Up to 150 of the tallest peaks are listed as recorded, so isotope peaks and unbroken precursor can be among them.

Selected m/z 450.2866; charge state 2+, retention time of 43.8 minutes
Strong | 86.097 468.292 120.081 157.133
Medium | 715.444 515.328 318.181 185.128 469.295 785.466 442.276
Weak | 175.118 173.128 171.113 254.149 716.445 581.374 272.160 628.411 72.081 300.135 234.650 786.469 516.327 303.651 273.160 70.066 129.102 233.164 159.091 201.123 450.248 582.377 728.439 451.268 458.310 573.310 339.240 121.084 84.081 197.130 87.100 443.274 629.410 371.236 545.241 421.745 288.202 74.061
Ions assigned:
* 175.118 = y1
* 288.202 = y2
* 458.310 = y4
* 515.328 = y5
* 628.411 = y6
* 715.444 = y7
* 185.128 = b2
* 272.160 = b3
* 254.149 = b3-H2O
* 157.133 = a2
* 173.128 = int LS-CO
* 201.123 = int LS
* 72.081 = V immonium
* 86.097 = L/I immonium
* 87.100 = L/I immonium iso1
* 516.327 = y5 iso1
* 629.410 = y6 iso1
* 716.445 = y7 iso1
Best match: ALSLGAVLR
Certainty: 0.99
Elemental formula: C40H74N12O11
Calculated monoisotopic mass: 898.5600 Da
Explained intensity: 53%
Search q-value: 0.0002
Protein match: 2,2-dialkylglycine decarboxylase (RAM_01410, A0A9R0NQI0)
Organism: Amycolatopsis mediterranei
Order not shown by the fragments: A1-L2, A6-V7
Likely also present: IGFLPPVR (2+, m/z 449.78): b2 171.113, b3 318.181, y3 371.236, y4 468.292, y5 581.374, y6 728.439, y7 785.466

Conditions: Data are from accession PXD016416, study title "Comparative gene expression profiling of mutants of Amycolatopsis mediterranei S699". The sample was sourced from Amycolatopsis mediterranei S699. Recorded for this sample: material: cells. Digestion of the proteins employed trypsin. Which instrument? Q Exactive.